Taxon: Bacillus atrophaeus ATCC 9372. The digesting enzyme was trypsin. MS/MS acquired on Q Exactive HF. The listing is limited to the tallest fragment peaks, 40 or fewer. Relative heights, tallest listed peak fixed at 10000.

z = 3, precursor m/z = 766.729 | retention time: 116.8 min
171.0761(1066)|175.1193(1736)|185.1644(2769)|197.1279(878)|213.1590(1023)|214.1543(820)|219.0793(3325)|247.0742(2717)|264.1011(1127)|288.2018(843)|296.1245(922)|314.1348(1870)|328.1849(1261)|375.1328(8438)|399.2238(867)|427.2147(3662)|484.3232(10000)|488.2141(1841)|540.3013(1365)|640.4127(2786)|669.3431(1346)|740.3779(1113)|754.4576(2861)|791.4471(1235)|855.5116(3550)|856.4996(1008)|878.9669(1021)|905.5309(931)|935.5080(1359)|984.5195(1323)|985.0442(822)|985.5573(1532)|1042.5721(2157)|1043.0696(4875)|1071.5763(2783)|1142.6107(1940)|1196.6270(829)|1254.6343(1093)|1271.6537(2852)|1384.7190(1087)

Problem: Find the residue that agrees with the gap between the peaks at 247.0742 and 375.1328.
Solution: gap=128.0586; residue=glutamine (Q); residue mass=128.0586

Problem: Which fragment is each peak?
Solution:
| m/z | ion |
|---|---|
| 175.1193 | y1 |
| 288.2018 | y2 |
| 484.3232 | y4 |
| 640.4127 | y6 |
| 754.4576 | y7 |
| 855.5116 | y8 |
| 1071.5763 | y10 |
| 1142.6107 | y11 |
| 1271.6537 | y12 |
| 247.0742 | b2 |
| 375.1328 | b3 |
| 488.2141 | b4 |
| 1254.6343 | y12-NH3 |
| 219.0793 | a2 |
| 185.1644 | int(VL-CO) |
| 197.1279 | int(VP) |
| 213.1590 | int(VL) |
| 296.1245 | int(PSE-H2O) |
| 314.1348 | int(PSE) |
| 427.2147 | int(IPSE) |
| 540.3013 | int(PSELI) |
| 669.3431 | int(PSELIE) |

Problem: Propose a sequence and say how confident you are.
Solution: {"DMQIPSELIEASETNGVPVLR": "confident, 99%"}

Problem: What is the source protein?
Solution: HPr kinase/phosphorylase (hprK, A0ABM5M1I9), residues 91 to 111.

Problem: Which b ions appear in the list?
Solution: b2, b3 and b4.

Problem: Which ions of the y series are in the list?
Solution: y1, y2, y4, y6, y7, y8, y10, y11 and y12.

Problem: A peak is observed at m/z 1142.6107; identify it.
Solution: Ion y11 is the peak at m/z 1142.6107: the last 11 residues (ASETNGVPVLR), charge 1+.